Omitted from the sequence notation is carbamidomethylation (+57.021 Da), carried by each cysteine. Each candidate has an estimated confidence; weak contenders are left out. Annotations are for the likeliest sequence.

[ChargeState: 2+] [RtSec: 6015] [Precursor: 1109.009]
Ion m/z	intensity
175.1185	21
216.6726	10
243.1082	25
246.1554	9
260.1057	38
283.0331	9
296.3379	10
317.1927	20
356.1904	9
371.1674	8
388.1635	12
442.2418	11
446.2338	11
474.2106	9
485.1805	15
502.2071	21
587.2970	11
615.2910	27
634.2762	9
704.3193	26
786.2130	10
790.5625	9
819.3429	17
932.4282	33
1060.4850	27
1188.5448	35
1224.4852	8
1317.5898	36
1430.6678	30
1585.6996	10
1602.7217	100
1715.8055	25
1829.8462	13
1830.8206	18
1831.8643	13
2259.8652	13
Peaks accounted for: y1 (175.1185), y2 (246.1554), y3 (317.1927), y4 (446.2338), y6 (704.3193), y7 (819.3429), y8 (932.4282), y9 (1060.4850), y10 (1188.5448), y11 (1317.5898), y12 (1430.6678), y14 (1602.7217), y15 (1715.8055), y16 (1829.8462), b2 (260.1057), b3 (388.1635), b4 (502.2071), b5 (615.2910), y14-NH3 (1585.6996), b4-NH3 (485.1805), a4 (474.2106), a5 (587.2970), int(QN) (243.1082), int(QNI) (356.1904), int(QQN) (371.1674)
Proposed sequence: MQQNIGDLEQQLDEEEAAR (99%)
PTMs: none; Molecular formula: C89H145N27O37S; Monoisotopic mass: 2216.0015 Da; Share of listed intensity explained: 83%; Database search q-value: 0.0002; Protein's organism: Sparus aurata; Neutral mass: 2216.003 Da; Residues the ladder does not order: M1-Q2, G6-D7

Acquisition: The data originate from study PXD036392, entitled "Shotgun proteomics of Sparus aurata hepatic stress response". The sample under study is from Sparus aurata. Digestion was done with trypsin. Source instrument: Q Exactive.